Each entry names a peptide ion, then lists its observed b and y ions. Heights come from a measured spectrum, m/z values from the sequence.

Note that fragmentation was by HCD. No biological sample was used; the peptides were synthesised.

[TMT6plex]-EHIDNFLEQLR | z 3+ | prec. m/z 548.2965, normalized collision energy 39
175.1190 18 y1
248.6395 18 b2²⁺
288.2030 5 y2
305.1815 4 b3²⁺
359.2128 34 b1
362.6950 52 b4²⁺
416.2616 18 y3
419.7165 36 b5²⁺
493.2507 9 b6²⁺
496.2717 100 b2
545.3042 41 y4
609.3558 5 b3
658.3882 39 y5
724.3827 10 b4
805.4567 13 y6
838.4257 10 b5
919.4996 14 y7
985.4941 1 b6
1034.5265 14 y8

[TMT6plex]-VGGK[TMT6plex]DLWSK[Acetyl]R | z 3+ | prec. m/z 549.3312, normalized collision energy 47
175.1190 88 y1
329.2386 26 b1
345.2245 13 y2
386.2601 9 b2
400.7733 6 b4²⁺
432.2565 14 y3
443.2816 6 b3
458.2868 100 b5²⁺
514.8289 17 b6²⁺
607.8685 4 b7²⁺
618.3358 13 y4
630.8668 2 y8²⁺
651.3845 3 b8²⁺
659.3774 7 y9²⁺
731.4199 44 y5
736.4373 3 b9²⁺
846.4468 5 y6
915.5664 3 b5

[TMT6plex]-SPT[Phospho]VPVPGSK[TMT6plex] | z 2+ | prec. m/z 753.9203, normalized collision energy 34
317.2022 51 b1
376.2757 16 y1
414.2550 2 b2
463.3078 4 y2
520.3292 3 y3
595.2690 3 b3
617.3820 100 y4
694.3374 3 b4
716.4504 5 y5
813.5032 61 y6
890.4586 2 b6
912.5716 15 y7
1190.6383 2 y9

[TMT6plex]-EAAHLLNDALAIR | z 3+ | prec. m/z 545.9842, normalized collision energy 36
175.1190 11 y1
288.2030 2 y2
319.6766 100 b4²⁺
359.2401 3 y3
376.2186 20 b5²⁺
430.2499 11 b2
432.7607 3 b6²⁺
472.3242 6 y4
489.7821 2 b7²⁺
501.2870 80 b3
543.3613 25 y5
547.2956 10 b8²⁺
582.8141 5 b9²⁺
638.3459 34 b4
639.3562 9 b10²⁺
658.3882 12 y6
751.4300 3 b5
772.4312 36 y7
885.5153 29 y8
998.5993 8 y9

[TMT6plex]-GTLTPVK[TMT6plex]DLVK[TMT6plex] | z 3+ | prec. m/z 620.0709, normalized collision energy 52
287.1917 44 b1
376.2757 68 y1
388.2393 100 b2
475.3441 21 y2
501.3234 61 b3
578.3787 1 b7²⁺
588.4282 18 y3
602.3711 37 b4
628.9208 1 y7²⁺
635.8922 6 b8²⁺
699.4238 1 b5
703.4551 8 y4
798.4922 5 b6

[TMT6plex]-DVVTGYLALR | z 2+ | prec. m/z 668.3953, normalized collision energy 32
175.1190 100 y1
288.2030 8 y2
345.1971 85 b1
359.2401 9 y3
444.2656 58 b2
472.3242 6 y4
543.3340 48 b3
635.3875 7 y5
644.3817 24 b4
692.4090 25 y6
701.4031 57 b5
793.4567 48 y7
864.4664 88 b6
892.5251 56 y8
977.5505 49 b7
991.5935 70 y9
1048.5876 74 b8
1161.6716 27 b9

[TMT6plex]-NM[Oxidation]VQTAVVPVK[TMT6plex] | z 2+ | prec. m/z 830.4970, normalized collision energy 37
344.2131 17 b1
376.2757 41 y1
475.3441 3 y2
491.2485 10 b2
572.3969 100 y3
590.3170 5 b3
671.4653 23 y4
718.3755 6 b4
770.5338 6 y5
819.4232 5 b5
841.5709 10 y6
890.4603 9 b6
942.6185 6 y7
989.5287 11 b7
1070.6771 4 y8
1088.5972 7 b8
1169.7455 2 y9

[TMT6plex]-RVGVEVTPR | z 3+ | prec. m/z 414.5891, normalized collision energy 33
136.5895 1 y2²⁺
175.1190 45 y1
187.1133 4 y3²⁺
193.6393 21 b1²⁺
236.6475 3 y4²⁺
271.6842 11 b3²⁺
272.1717 40 y2
321.2184 7 b4²⁺
373.2194 44 y3
385.7397 100 b5²⁺
435.2740 43 b6²⁺
472.2878 78 y4
485.7978 91 b7²⁺
534.3242 10 b8²⁺
601.3304 53 y5
641.4296 2 b4
700.3988 6 y6
757.4203 7 y7
770.4722 8 b5
856.4887 5 y8
869.5406 3 b6
970.5883 2 b7

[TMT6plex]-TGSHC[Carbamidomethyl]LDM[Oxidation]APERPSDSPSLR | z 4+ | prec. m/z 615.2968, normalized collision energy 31
175.1190 14 y1
306.6688 38 b4²⁺
386.6841 100 b5²⁺
388.2393 5 b2
414.2142 3 y11³⁺
429.7194 8 y8²⁺
443.2261 28 b6²⁺
472.2878 6 y4
475.2714 38 b3
500.7396 67 b7²⁺
507.7700 8 y9²⁺
534.2518 9 b12³⁺
559.3198 56 y5
572.2913 3 y10²⁺
574.2573 23 b8²⁺
609.7759 16 b9²⁺
612.3303 59 b4
616.2856 55 y16³⁺
620.8177 66 y11²⁺
633.9557 17 b15³⁺
656.3362 39 y12²⁺
661.9719 5 y17³⁺
662.9664 5 b16³⁺
674.3468 3 y6
709.9897 2 y19³⁺
724.3280 6 b18³⁺
729.8539 45 y13²⁺
761.3788 3 y7
772.3610 6 b5
787.3674 80 y14²⁺
843.9094 62 y15²⁺
849.4005 3 b13²⁺
858.4316 19 y8
885.4450 3 b6
892.9165 11 b14²⁺
923.9247 38 y16²⁺
993.9460 3 b16²⁺
1000.4719 3 b7
1064.4810 3 y19²⁺
1085.9884 2 b18²⁺